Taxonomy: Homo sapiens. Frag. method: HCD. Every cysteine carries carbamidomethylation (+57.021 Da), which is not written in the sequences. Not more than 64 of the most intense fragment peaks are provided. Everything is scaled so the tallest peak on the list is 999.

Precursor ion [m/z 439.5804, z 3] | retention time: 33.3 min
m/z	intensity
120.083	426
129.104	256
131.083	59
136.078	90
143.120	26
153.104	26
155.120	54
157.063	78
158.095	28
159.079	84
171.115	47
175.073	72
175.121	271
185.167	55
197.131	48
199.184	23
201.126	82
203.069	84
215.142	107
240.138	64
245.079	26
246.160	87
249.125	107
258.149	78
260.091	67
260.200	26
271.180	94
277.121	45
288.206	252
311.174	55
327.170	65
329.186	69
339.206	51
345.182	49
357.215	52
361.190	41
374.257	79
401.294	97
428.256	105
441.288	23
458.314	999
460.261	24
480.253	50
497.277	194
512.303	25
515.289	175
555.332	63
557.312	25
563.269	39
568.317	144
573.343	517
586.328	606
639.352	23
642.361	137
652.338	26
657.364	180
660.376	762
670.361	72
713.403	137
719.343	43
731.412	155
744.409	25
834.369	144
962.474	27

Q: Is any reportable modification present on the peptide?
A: No modification to report.

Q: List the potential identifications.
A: KEVASAASDGLLR (firm)

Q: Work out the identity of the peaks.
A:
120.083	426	unknown
129.104	256	unknown
131.083	59	int AS-CO
136.078	90	unknown
143.120	26	int VA-CO
153.104	26	unknown
155.120	54	unknown
157.063	78	unknown
158.095	28	y1-NH3
159.079	84	int AS
171.115	47	int VA
175.073	72	int SD-CO
175.121	271	y1
185.167	55	unknown
197.131	48	unknown
199.184	23	unknown
201.126	82	unknown
203.069	84	int SD
215.142	107	unknown
240.138	64	b2-H2O
245.079	26	unknown
246.160	87	unknown
249.125	107	unknown
258.149	78	b2
260.091	67	int SDG
260.200	26	unknown
271.180	94	y2-NH3
277.121	45	unknown
288.206	252	y2
311.174	55	unknown
327.170	65	unknown
329.186	69	b7^2
339.206	51	b3-H2O
345.182	49	unknown
357.215	52	b3
361.190	41	unknown
374.257	79	unknown
401.294	97	y3
428.256	105	b4
441.288	23	y4-NH3
458.314	999	y4
460.261	24	unknown
480.253	50	unknown
497.277	194	b5-H2O
512.303	25	unknown
515.289	175	b5
555.332	63	y5-H2O
557.312	25	unknown
563.269	39	unknown
568.317	144	b6-H2O
573.343	517	y5
586.328	606	b6
639.352	23	b7-H2O
642.361	137	y6-H2O
652.338	26	unknown
657.364	180	b7
660.376	762	y6
670.361	72	unknown
713.403	137	y7-H2O
719.343	43	unknown
731.412	155	y7
744.409	25	unknown
834.369	144	unknown
962.474	27	unknown

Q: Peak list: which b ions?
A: b2, b3, b4, b5, b6 and b7.